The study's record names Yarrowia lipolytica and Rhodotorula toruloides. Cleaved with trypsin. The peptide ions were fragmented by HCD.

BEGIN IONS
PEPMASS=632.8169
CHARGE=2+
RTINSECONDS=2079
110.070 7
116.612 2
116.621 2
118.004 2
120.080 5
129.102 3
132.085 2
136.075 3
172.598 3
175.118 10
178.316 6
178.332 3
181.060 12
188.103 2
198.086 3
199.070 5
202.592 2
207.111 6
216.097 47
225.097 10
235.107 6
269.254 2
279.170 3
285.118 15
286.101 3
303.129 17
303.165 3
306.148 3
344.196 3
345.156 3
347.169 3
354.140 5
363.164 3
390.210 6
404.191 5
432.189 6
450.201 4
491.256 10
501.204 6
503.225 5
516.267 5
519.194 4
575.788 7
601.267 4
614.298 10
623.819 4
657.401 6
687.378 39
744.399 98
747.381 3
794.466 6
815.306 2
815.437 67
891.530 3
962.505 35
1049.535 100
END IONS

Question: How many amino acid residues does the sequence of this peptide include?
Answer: Residue count: 13.

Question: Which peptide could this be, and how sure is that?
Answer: SQSFAGPVTSAGR
Confidence: 99%

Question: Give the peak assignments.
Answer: immonium F at 120.080, y1 at 175.118, a2 at 188.103, b2-H2O at 198.086, b2-NH3 at 199.070, SF-CO internal at 207.111, b2 at 216.097, SF internal at 235.107, b3-H2O at 285.118, b3-NH3 at 286.101, b3 at 303.129, y7++ at 344.196, QSF-H2O internal at 345.156, QSF internal at 363.164, y4 at 390.210, b4-H2O at 432.189, b4 at 450.201, y5 at 491.256, b5-H2O at 503.225, y11-H2O++ at 516.267, prec-H2O++ at 623.819, y7 at 687.378, y8 at 744.399, y9 at 815.437, y10 at 962.505, y11 at 1049.535

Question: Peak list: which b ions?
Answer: b2, b3 and b4.

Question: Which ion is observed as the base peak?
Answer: At m/z 1049.535 the ion is y11, which denotes the last 11 residues (SFAGPVTSAGR), charge 1+.

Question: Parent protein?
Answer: RHTO0S01e06810g1_1 (RHTO0S_01e06810g, A0A061AM23, Rhodotorula toruloides), residues 486 to 498 (other genes whose proteins hold it: 2).

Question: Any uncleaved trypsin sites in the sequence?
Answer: No site was missed.